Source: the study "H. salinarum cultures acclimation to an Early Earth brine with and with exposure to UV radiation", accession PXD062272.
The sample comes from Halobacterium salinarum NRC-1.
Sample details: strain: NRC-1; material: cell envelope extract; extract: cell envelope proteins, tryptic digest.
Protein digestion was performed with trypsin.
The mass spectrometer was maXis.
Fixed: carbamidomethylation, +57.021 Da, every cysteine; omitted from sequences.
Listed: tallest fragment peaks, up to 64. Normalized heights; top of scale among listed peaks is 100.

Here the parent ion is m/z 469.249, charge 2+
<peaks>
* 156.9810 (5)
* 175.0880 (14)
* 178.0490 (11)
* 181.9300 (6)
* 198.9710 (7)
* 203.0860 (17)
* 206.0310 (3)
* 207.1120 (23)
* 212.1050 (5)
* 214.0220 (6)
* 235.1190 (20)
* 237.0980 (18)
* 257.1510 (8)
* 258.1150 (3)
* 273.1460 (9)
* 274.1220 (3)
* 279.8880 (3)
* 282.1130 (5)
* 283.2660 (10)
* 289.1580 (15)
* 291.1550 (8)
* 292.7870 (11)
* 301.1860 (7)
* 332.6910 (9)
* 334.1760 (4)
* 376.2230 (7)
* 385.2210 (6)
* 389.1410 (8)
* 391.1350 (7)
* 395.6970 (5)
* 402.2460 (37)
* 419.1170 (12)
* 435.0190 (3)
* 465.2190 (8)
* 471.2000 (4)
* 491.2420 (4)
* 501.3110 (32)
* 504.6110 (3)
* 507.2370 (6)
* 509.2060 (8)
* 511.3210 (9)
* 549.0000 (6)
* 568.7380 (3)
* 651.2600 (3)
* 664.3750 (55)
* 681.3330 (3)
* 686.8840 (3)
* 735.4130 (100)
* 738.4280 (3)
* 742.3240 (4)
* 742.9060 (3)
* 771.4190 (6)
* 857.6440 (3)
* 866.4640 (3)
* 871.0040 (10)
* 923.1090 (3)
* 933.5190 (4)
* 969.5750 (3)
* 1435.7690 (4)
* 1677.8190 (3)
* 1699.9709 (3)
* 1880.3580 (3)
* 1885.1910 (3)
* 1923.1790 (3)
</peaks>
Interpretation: AMAYVINR
Reliability: confident, 99%
Formula: C41H68N12O11S; Backbone bonds with an ion: 6 of 7; Measured neutral mass: 936.483 Da; Stretches of unproven order: N7-R8
Peak identities:
y6 735.4130
y5 664.3750
y3 402.2460
y4 501.3110
b2 203.0860
y2 289.1580
a2 175.0880
y5²⁺ 332.6910
int MAYV 465.2190
int YVI 376.2230
y3-NH3 385.2210
int AYV 334.1760
b3 274.1220
y7 866.4640